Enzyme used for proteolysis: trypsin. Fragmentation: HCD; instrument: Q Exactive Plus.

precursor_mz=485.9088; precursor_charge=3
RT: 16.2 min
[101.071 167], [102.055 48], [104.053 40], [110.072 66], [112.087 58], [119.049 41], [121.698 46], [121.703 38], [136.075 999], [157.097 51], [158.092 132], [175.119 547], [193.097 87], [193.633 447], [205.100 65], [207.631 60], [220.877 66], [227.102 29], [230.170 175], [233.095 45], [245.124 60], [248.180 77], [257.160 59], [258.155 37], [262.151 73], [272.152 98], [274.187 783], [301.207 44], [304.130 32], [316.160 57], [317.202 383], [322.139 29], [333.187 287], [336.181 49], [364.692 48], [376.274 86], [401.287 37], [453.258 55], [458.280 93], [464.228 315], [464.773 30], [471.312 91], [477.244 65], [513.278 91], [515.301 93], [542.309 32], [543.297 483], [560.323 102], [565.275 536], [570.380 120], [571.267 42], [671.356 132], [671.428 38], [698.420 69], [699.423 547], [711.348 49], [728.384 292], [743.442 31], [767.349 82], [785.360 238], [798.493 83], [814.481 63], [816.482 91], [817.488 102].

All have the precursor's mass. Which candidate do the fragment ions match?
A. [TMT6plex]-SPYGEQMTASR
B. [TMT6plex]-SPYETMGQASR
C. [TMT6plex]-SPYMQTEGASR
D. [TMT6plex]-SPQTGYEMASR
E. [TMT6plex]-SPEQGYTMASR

Choice E, [TMT6plex]-SPEQGYTMASR. The number of matched b and y ions is 5 for A, 4 for B, 4 for C, 6 for D and 9 for E.

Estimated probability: 99%
Identified fragments:
imm. Y 136.075
y1 175.119
y5 565.275
b3 543.297
b1 317.202
y4 464.228
y3 333.187
y7 785.360
whole tag 230.170
imm. Q 101.071
b4 671.356
y1-17 158.092
a3 515.301
y7-18 767.349
y2 262.151
int(TM-28) 205.100
y2-17 245.124
imm. R-17 112.087
y3-17 316.160
b5-17 711.348
imm. E 102.055
int(TM) 233.095
imm. M 104.053
int(TMA) 304.130
int(GYT) 322.139
int(PE) 227.102